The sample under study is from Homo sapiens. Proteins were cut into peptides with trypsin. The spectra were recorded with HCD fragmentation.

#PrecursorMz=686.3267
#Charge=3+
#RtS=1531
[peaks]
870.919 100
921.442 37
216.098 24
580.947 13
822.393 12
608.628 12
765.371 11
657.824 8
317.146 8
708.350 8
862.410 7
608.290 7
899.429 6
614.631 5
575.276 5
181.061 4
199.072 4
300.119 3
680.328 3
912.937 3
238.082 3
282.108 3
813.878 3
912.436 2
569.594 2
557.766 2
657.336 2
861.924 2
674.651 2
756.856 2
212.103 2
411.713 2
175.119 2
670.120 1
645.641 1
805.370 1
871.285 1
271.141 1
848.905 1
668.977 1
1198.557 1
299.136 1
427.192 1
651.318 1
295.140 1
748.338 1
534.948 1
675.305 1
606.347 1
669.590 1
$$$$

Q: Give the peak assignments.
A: y15++ = 870.919, y16++ = 921.442, b2 = 216.098, y15+++ = 580.947, y14++ = 822.393, y13++ = 765.371, y11++ = 657.824, b3 = 317.146, y12++ = 708.350, y15-NH3++ = 862.410, y10++ = 608.290, y16+++ = 614.631, b2-NH3 = 199.072, b3-NH3 = 300.119, parent-H2O+++ = 680.328, y16-NH3++ = 912.937, y14-NH3++ = 813.878, y16-H2O++ = 912.436, y9++ = 557.766, y13-NH3++ = 756.856, int PN = 212.103, y7++ = 411.713, y1 = 175.119, y10-NH3 = 1198.557, b3-H2O = 299.136, int TPNN = 427.192, y5 = 606.347

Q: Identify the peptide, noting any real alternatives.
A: SQTPNNTVTYESER(me)GGFR (confident)